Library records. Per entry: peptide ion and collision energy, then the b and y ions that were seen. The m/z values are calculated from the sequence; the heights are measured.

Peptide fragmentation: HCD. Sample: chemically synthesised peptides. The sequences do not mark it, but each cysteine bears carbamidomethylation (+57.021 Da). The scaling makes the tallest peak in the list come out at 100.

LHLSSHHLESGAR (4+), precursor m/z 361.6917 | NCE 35
175.119 55 y1
195.608 4 y4 2+
246.156 32 y2
251.150 85 b2
303.178 68 y3
338.182 9 b6 2+
364.234 18 b3
385.201 20 y7 2+
390.210 100 y4
406.712 40 b7 2+
444.225 6 y12 3+
451.266 5 b4
453.731 8 y8 2+
463.254 6 b8 2+
497.247 7 y9 2+
519.252 34 y5
538.298 4 b5
540.763 7 y10 2+
597.305 9 y11 2+
632.336 31 y6
675.357 31 b6
769.395 20 y7

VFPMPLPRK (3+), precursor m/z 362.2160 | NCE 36
147.113 3 y1
200.637 1 y3 2+
247.144 6 b2
303.214 2 y2
305.705 5 y5 2+
344.197 5 b3
371.226 1 y6 2+
400.267 45 y3
475.237 1 b4
513.351 11 y4
610.404 100 y5
741.444 11 y6
838.497 2 y7

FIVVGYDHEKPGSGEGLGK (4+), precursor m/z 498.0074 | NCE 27
147.113 3 y1
204.134 2 y2
261.160 24 b2
360.228 3 b3
374.240 1 y4
399.207 1 y12 3+
401.209 6 y9 2+
437.549 2 y13 3+
491.904 3 y14 3+
510.911 28 y15 3+
543.934 49 y16 3+
560.304 2 y6
576.957 100 y17 3+
598.307 8 y12 2+
614.651 7 y18 3+
647.336 1 y7
655.820 6 y13 2+
704.357 2 y8
737.352 5 y14 2+
765.863 79 y15 2+
801.410 9 y9
815.397 28 y16 2+
864.931 2 y17 2+

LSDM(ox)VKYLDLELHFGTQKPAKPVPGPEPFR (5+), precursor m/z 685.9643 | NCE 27
175.119 11 y1
201.123 77 b2
323.171 28 y5 2+
400.208 100 y7 2+
419.240 43 y3
427.210 4 b7 2+
431.243 12 y12 3+
463.186 4 b4
498.269 5 y9 2+
541.265 12 b9 2+
548.283 7 y4
562.254 4 b5
618.340 7 y17 3+
645.336 19 y5
646.362 60 y12 2+
662.329 10 b11 2+
664.027 10 y18 3+
701.721 15 y19 3+
702.357 29 y6
744.736 16 y20 3+
782.430 12 y21 3+
799.410 50 y7
820.773 26 y22 3+
876.468 34 b23 3+
927.007 8 y17 2+
995.531 17 y9
995.536 17 y18 2+
1003.998 10 b17 2+
1081.523 10 b9

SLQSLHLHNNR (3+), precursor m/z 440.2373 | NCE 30
175.119 12 y1
201.123 33 b2
270.635 7 y4 2+
289.162 9 y2
327.178 8 y5 2+
329.182 8 b3
395.707 82 y6 2+
403.205 36 y3
452.249 20 y7 2+
495.765 64 y8 2+
540.264 100 y4
559.794 45 y9 2+
616.336 7 y10 2+
653.348 84 y5
790.407 35 y6
903.491 9 y7
990.523 2 y8

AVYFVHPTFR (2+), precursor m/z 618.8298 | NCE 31
171.113 19 b2
175.119 7 y1
322.187 3 y2
329.177 25 y5 2+
334.176 42 b3
378.711 9 y6 2+
423.235 3 y3
452.245 19 y7 2+
481.245 22 b4
520.288 100 y4
533.777 52 y8 2+
580.313 6 b5
583.311 6 y9 2+
657.347 92 y5
717.372 8 b6
756.415 54 y6
903.484 50 y7
1066.547 47 y8
1165.615 1 y9